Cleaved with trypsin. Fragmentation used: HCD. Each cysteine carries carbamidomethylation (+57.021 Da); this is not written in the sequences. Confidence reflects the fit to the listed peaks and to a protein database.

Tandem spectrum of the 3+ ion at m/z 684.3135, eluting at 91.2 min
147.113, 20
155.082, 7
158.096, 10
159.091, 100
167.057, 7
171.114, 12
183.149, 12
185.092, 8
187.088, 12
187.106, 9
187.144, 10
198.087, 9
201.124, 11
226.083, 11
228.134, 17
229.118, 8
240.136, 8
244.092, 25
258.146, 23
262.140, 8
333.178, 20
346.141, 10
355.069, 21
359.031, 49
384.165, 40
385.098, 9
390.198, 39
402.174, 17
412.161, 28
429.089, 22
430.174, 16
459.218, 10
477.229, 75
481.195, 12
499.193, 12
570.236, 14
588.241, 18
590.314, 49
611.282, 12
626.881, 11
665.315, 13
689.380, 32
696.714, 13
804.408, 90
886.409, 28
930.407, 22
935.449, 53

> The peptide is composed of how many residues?
The peptide has 19 residues.

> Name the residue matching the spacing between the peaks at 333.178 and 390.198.
The gap equals 57.020 and corresponds to glycine (G), which has a residue mass of 57.021.

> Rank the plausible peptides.
  EGGWSAVQDWMDVLSGGEK (firm, 99%)

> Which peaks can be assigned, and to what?
m/z 159.091: W immonium
m/z 804.408: y8
m/z 477.229: y5
m/z 935.449: y9
m/z 590.314: y6
m/z 390.198: y4
m/z 689.380: y7
m/z 412.161: b4-H2O
m/z 244.092: b3
m/z 258.146: y2-H2O
m/z 147.113: y1
m/z 333.178: y3
m/z 588.241: b6
m/z 228.134: int. VQ
m/z 402.174: a4
m/z 430.174: b4
m/z 499.193: b5-H2O
m/z 171.114: int. AV
m/z 187.088: y4-NH3²⁺
m/z 226.083: b3-H2O
m/z 201.124: int. LS
m/z 459.218: y5-H2O
m/z 346.141: int. MDV